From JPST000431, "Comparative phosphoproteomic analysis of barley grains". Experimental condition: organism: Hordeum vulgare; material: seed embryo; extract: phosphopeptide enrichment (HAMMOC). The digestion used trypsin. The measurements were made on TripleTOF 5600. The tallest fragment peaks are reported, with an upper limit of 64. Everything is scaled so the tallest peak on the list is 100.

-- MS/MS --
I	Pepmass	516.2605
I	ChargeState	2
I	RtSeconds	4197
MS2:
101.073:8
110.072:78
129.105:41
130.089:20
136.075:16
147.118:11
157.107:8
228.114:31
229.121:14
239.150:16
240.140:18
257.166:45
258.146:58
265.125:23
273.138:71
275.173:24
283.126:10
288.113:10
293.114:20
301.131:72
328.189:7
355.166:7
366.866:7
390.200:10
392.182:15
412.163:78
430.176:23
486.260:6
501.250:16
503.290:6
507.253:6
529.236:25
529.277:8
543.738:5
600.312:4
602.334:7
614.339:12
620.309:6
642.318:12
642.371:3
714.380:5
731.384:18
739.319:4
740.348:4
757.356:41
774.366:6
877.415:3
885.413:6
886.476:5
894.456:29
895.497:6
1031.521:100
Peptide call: HYEVLDQK
Confidence in the match: 99%
Formula: C46H70N12O15
Share of listed intensity explained: 73%
Bond coverage: 7 of 7
Observed mass: 1030.506 Da
Annotated peaks: y2 at 275.17, y3 at 390.20, y4 at 503.29, y6 at 731.38, y7 at 894.46, b2 at 301.13, b3 at 430.18, b4 at 529.24, b4²⁺ at 265.13, b5 at 642.32, b6 at 757.36, b7 at 885.41, y2-NH3 at 258.15, y4-NH3 at 486.26, y6-NH3 at 714.38, b3-H2O at 412.16, a2 at 273.14, a4 at 501.25, precursor-H2O²⁺ at 507.25, precursor at 1031.52, EV internal at 229.12, YE internal at 293.11, VLD internal at 328.19, YEV internal at 392.18, imm Q at 101.07, imm H at 110.07, imm Y at 136.08